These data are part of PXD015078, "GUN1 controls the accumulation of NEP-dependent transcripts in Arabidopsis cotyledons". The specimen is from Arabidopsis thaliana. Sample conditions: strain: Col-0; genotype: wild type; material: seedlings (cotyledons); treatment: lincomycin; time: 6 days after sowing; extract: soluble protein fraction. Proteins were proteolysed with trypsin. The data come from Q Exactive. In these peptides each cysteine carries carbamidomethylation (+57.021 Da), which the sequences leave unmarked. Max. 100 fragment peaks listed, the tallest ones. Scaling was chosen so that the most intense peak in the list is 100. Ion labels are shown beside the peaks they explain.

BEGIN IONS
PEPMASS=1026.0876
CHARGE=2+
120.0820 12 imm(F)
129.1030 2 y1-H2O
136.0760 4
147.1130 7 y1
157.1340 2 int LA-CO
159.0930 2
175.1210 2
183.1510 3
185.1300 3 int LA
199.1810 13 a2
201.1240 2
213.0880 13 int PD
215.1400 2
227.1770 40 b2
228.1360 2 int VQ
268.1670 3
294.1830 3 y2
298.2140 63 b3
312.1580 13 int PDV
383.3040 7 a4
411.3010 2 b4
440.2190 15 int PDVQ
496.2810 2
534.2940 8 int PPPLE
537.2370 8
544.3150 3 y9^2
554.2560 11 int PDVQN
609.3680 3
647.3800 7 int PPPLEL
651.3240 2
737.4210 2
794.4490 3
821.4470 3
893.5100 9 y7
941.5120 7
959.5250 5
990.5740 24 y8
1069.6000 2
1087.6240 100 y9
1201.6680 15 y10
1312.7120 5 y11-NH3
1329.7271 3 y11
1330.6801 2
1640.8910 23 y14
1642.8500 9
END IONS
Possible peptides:
- LLALPDVQNPPPLELFFK, high, 99%
Mods: none
Elemental formula: C100H155N21O25
Monoisotopic mass: 2050.1503 Da
Bond coverage: 10 of 17
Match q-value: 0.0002
Measured neutral mass: 2050.161 Da